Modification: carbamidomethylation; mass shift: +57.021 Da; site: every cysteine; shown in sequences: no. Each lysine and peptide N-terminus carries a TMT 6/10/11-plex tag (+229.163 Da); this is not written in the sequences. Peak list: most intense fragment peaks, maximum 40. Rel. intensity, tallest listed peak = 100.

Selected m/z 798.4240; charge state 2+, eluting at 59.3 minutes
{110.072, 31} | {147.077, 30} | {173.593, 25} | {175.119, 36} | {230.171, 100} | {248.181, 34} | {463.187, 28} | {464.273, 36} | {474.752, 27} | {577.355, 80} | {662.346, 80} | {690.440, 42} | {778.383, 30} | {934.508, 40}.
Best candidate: SFLLEDAETVSR
Certainty: 0.90
Molecular formula: C67[13C]4H115N16[15N]O24 | Precursor mass error: -4.4 ppm | Organism: Danio rerio | Measured neutral mass: 1594.833 Da
Assigned peaks:
| m/z | ion |
|---|---|
| 175.119 | y1 |
| 230.171 | cleaved tag |
| 464.273 | b2 |
| 577.355 | b3 |
| 662.346 | y6 |
| 690.440 | b4 |
| 934.508 | b6 |

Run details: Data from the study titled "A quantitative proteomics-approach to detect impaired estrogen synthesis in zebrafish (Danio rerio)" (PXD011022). Organism: Danio rerio. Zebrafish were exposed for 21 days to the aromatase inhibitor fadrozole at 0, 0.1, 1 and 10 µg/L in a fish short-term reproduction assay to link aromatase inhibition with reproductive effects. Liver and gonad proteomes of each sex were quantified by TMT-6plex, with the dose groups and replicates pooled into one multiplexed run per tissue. Digest: trypsin. Tandem mass spectra were obtained on Q Exactive.